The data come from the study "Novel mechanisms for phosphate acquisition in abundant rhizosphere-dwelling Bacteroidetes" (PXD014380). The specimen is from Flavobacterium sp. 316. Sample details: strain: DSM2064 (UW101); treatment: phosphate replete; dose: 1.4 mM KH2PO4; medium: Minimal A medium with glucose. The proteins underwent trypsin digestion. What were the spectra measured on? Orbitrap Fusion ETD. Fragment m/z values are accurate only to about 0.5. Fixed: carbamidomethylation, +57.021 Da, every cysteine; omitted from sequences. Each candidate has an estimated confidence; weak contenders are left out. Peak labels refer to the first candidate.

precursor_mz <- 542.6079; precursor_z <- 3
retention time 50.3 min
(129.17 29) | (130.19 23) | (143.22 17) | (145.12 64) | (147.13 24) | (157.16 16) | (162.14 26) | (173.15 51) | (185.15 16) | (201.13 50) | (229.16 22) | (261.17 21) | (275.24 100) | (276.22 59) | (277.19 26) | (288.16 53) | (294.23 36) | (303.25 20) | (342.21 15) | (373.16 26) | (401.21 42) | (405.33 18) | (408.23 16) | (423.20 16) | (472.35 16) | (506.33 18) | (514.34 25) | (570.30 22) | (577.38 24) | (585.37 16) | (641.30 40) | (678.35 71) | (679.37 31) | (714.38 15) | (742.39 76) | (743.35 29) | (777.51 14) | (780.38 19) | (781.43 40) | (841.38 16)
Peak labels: {"y1 +K": 147.13, "y2 +F": 294.23, "y3 +E": 423.20, "y4 +M(+15.99)": 570.30, "y5 +A": 641.30, "y6 +T": 742.39, "y7 +V": 841.38, "b2 +TA": 173.15, "b3 +D": 288.16, "b4 +L": 401.21, "b5 +I": 514.34, "b6 +A": 585.37, "b7 +E": 714.38, "y1-18": 129.17, "y3-18": 405.33, "a2": 145.12, "y6 M+1": 743.35}
Leading candidate: TADLIAEAVTAM(+15.99)EFK
Confidence in the match: 99%
Mods: oxidation on M12 | Elemental formula: C71H116N16O25S | Mass error: +0.0 ppm | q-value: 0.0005 | Residues whose order the peaks leave open: T1-A2